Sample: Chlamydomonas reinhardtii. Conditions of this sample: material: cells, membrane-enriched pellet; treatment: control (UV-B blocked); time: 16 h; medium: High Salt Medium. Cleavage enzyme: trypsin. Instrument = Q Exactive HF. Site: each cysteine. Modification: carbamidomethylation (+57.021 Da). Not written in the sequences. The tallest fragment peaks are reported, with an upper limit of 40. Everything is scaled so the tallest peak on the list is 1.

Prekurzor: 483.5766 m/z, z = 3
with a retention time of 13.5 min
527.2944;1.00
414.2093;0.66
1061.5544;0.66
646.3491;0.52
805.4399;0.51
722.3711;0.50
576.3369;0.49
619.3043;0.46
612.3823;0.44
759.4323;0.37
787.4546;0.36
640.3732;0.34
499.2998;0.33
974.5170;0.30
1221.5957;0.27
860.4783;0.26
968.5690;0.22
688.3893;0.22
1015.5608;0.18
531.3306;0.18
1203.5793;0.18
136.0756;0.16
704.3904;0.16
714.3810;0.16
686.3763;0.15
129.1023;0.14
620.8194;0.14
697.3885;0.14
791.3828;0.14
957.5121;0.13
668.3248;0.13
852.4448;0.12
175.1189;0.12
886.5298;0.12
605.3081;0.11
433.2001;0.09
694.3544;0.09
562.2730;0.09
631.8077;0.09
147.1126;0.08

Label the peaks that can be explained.
147.1126: y(1), 531.3306: y(4), 646.3491: y(5), 759.4323: y(6), 860.4783: y(7), 974.5170: y(8), 1061.5544: y(9), 1221.5957: y(10), 668.3248: y(11)++, 129.1023: y(1)-H2O, 957.5121: y(8)-NH3, 1203.5793: y(10)-H2O

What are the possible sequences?
INCSNTLDDRLK
Estimated confidence: 0.99
Further peaks fit a co-eluting peptide: RQELITQSQTLK (3+), giving 414.2093: b(3), 527.2944: b(4), 576.3369: y(5), 640.3732: b(5), 704.3904: y(6), 805.4399: y(7)